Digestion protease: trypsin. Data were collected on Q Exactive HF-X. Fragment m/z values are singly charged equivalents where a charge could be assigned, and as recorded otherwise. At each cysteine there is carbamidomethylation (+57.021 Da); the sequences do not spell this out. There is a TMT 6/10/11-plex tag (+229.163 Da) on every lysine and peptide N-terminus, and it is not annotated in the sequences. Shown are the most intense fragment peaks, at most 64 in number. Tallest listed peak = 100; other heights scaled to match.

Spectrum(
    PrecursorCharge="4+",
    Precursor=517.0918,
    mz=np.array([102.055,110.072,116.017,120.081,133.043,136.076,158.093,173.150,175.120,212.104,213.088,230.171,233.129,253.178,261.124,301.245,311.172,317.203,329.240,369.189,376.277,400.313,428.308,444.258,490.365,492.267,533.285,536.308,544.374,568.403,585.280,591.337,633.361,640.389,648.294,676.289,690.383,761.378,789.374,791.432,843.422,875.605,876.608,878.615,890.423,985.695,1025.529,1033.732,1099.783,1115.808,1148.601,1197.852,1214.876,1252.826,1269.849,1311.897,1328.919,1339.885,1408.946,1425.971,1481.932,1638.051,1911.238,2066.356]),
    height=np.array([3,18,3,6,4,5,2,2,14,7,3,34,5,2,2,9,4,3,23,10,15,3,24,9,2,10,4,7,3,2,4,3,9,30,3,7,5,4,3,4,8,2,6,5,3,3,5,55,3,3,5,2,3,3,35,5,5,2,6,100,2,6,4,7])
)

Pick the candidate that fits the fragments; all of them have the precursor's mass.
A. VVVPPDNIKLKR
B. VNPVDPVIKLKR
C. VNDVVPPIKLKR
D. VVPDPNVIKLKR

D, that is, VVPDPNVIKLKR. Ion types: b and y; matched: 5 for A, 4 for B, 3 for C and 9 for D.

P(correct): 99%
Annotation:
158.093,y1-NH3
175.120,y1
212.104,int PN
213.088,int PD
230.171,intact tag
301.245,a1
311.172,int PNV
329.240,b1
400.313,a2
428.308,b2
640.389,b4
985.695,y4-NH3
1115.808,y5
1197.852,y6-NH3
1214.876,y6
1311.897,y7-NH3
1328.919,y7
1408.946,y8-NH3
1425.971,y8
1638.051,y10